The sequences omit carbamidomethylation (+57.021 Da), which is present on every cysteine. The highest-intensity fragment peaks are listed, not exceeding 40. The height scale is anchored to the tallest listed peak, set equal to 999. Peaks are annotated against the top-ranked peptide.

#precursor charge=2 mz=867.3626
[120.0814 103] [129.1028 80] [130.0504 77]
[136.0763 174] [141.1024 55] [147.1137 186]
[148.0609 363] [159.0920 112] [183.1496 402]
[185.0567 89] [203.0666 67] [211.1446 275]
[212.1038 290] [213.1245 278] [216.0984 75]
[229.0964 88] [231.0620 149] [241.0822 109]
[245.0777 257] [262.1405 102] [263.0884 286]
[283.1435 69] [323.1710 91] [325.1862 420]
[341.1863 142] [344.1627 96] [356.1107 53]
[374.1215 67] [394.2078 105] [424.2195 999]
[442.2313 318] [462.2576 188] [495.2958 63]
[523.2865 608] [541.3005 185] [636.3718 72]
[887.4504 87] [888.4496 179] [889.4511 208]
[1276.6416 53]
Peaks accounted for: 148.0609: y1+; 263.0884: y2+; 213.1245: b2+; 341.1863: b3+; 442.2313: b4+; 541.3005: b5+; 130.0504: y1-H2O+; 245.0777: y2-H2O+; 323.1710: b3-H2O+; 424.2195: b4-H2O+; 523.2865: b5-H2O+; 636.3718: b6-H2O+; 203.0666: int DD-CO; 231.0620: int DD; 356.1107: int DEE-H2O; 374.1215: int DEE
Ranking:
1) [+27.9949]-IAQTVIEADEEEDDE (confidence 0.40)
2) none of these (confidence 0.60)

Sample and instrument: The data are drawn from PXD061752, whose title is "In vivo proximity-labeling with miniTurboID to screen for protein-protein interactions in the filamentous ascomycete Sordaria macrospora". In terms of species, the sample is from Sordaria macrospora. Proximity labeling (BioID) with a smaller miniTurboID biotin ligase was tested in the filamentous fungus Sordaria macrospora, using the STRIPAK interactor SCI1 as bait. Strains expressing SCI1-TurboID, SCI1-miniTurboID (complementing a sci1 deletion) or free TurboID (control) were grown in three biological replicates, and biotinylated proteins were enriched and identified by label-free LC-MS. Sample details: material: mycelium, biotin affinity-enriched proteins; medium: Biomalt maize medium. Proteolysis was carried out with trypsin. Source instrument: Q Exactive HF. Charge deconvolution was applied to those fragments whose charge was readable.